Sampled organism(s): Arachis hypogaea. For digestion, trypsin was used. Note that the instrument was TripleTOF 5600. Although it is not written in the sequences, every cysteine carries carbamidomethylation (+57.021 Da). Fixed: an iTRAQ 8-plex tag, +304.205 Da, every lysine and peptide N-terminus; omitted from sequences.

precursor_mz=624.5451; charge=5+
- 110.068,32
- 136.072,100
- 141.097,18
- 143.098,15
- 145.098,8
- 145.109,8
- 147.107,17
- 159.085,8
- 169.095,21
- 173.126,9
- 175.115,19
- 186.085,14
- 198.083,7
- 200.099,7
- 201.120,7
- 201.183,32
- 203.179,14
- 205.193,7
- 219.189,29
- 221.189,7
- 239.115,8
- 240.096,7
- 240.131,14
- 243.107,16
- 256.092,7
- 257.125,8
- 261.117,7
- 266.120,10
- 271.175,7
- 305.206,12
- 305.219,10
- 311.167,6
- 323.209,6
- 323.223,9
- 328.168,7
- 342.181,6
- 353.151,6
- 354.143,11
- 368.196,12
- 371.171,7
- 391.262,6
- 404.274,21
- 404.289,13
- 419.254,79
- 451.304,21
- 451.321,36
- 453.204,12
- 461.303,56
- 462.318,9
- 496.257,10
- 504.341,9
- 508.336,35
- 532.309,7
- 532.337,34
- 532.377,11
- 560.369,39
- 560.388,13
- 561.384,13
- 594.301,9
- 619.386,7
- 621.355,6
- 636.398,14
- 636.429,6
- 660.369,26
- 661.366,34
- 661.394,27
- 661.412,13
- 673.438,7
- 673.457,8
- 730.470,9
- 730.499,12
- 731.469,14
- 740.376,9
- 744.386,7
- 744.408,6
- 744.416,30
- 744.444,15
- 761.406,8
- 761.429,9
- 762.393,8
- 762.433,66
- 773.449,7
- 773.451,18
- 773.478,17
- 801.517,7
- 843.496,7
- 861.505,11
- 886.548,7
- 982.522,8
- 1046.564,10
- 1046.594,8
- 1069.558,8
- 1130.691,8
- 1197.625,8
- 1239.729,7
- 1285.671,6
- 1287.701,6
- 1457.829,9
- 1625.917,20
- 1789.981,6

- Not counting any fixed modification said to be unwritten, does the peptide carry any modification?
  Negative.

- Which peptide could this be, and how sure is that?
  NIETVQGANVYPAAQQMLIHQGK (firm, 99%)

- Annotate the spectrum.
  * 451.32 = y1
* 508.34 = y2
* 636.40 = y3
* 773.45 = y4
* 886.55 = y5
* 1457.83 = y10
* 1625.92 = y12
* 419.25 = b1
* 532.34 = b2
* 661.39 = b3
* 762.43 = b4
* 861.51 = b5
* 1046.56 = b7
* 621.36 = y8-NH3++
* 1285.67 = y21-NH3++
* 744.42 = b4-H2O
* 843.50 = b5-H2O
* 391.26 = a1
* 504.34 = a2
* 243.11 = internal-GAN
* 257.13 = internal-QGA
* 342.18 = internal-GANV
* 368.20 = internal-PAAQ
* 371.17 = internal-QGAN
* 496.26 = internal-PAAQQ

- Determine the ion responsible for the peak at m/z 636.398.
  The ion at m/z 636.398 is y3, corresponding to the last 3 residues (QGK), charge 1+.